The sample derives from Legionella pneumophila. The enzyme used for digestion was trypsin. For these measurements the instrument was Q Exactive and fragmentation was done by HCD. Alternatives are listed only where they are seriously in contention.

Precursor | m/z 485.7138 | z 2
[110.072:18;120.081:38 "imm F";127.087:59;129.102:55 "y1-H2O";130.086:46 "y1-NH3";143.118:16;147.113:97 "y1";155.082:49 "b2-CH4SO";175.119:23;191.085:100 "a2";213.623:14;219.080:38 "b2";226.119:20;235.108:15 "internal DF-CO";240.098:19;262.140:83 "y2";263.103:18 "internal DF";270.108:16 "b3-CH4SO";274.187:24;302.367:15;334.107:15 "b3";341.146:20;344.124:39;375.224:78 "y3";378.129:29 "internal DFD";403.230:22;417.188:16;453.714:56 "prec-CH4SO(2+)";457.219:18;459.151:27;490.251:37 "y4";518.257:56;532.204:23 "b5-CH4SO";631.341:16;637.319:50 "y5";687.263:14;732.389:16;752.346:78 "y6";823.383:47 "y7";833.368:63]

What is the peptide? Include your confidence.
M[Oxidation]ADFDLDK, 99%